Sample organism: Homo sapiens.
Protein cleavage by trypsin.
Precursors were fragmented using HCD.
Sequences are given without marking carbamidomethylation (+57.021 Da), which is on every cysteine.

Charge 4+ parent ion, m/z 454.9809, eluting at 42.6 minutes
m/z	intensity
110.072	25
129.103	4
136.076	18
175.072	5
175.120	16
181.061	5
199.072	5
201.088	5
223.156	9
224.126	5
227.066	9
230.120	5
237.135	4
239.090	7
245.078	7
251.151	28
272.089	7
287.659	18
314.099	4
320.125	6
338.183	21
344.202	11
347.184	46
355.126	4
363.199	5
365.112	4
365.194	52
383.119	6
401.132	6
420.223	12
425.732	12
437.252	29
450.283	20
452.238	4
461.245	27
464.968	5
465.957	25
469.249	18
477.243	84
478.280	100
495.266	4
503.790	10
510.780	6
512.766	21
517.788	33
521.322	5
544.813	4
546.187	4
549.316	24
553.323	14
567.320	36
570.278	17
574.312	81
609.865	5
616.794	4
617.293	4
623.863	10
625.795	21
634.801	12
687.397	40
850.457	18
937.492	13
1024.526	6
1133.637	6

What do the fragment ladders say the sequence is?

The 4+ precursor ion, m/z 454.9809, has neutral mass 1815.894 Da.

y ladder as read from the C-terminus, with water plus a proton (19.018) as the base:
y1 175.120: +156.102 = R
y2 338.183: +163.063 = Y
y3 437.252: +99.069 = V
y4 574.312: +137.060 = H
y5 687.397: +113.085 = L/I
y6 850.457: +163.060 = Y
y7 937.492: +87.035 = S
y8 1024.526: +87.034 = S
MH+ exceeds the last y ion by 792.38, corresponding to an unassigned stretch

Reading the b ions from the N-terminus, with a proton (1.007) as the start:
b2 251.151: +250.144 = maybe H + L/I; order not shown
b3 365.194: +114.043 = N
b4 478.280: +113.086 = L/I
b5 549.316: +71.036 = A

Joining the ladders at b 549.316 and y 1024.526: 244.07 = maybe D + E; order not shown

Partial sequence: <250.144>NLA<244.07>SSYLHVYR. Read L as L or I.

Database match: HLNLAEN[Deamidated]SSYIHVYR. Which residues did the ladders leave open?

HL accounts for the 250.144 gap (calc. 250.143).
EN[Deamidated] accounts for the 244.07 gap (calc. 244.070).
Whole peptide: calculated 1815.890 Da, measured 1815.894.

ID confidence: 99%
Peak annotations: 110.072: immonium H | 136.076: immonium Y | 175.072: int. SS | 175.120: y1 | 201.088: int. AE | 223.156: a2 | 227.066: int. EN[Deamidated]-H2O | 237.135: int. HV | 245.078: int. EN[Deamidated] | 251.151: b2 | 287.659: y4^2+ | 338.183: y2 | 344.202: y5^2+ | 347.184: b3-H2O | 365.194: b3 | 420.223: y3-NH3 | 425.732: y6^2+ | 437.252: y3 | 450.283: a4 | 469.249: y7^2+ | 478.280: b4 | 512.766: y8^2+ | 521.322: a5 | 549.316: b5 | 570.278: y9^2+ | 574.312: y4 | 625.795: y10-H2O^2+ | 634.801: y10^2+ | 687.397: y5 | 850.457: y6 | 937.492: y7 | 1024.526: y8